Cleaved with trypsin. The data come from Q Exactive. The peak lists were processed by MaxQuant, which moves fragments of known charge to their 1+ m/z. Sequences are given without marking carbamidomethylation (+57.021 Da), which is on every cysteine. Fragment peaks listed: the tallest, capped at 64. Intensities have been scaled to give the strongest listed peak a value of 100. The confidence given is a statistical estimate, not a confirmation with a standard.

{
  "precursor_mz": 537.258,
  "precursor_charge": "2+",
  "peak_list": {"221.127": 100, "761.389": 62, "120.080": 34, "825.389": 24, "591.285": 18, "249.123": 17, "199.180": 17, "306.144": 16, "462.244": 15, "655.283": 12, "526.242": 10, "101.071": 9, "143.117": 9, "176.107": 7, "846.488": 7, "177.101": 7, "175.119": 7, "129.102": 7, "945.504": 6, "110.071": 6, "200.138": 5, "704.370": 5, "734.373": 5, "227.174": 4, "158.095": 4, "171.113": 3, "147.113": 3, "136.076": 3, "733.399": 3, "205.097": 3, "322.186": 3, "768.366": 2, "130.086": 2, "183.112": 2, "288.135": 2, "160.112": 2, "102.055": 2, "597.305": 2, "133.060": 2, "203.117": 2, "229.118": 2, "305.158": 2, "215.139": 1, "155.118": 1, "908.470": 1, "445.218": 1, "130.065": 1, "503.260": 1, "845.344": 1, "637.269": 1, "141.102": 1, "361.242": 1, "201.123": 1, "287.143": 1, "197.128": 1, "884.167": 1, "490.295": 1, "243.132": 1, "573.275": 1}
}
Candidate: TFGLEGM[Oxidation]FR - near certain
Modifications: oxidation on M7
Theoretical neutral mass: 1072.5012 Da
Explained intensity: 75%
Bond coverage: 6 of 8
Measured neutral mass: 1072.501 Da
Marked peaks: 102.06 imm(E), 120.08 imm(F), 143.12 internal GL-CO, 171.11 internal GL, 175.12 y1, 177.10 internal FG-CO, 205.10 internal FG, 215.14 internal LE-CO, 221.13 a2, 243.13 internal LE, 249.12 b2, 288.14 b3-H2O, 305.16 y2-NH3, 306.14 b3, 322.19 y2, 462.24 y4-CH4SO, 526.24 y4, 591.29 y5-CH4SO, 637.27 y5-H2O, 655.28 y5, 704.37 y6-CH4SO, 761.39 y7-CH4SO, 768.37 y6, 825.39 y7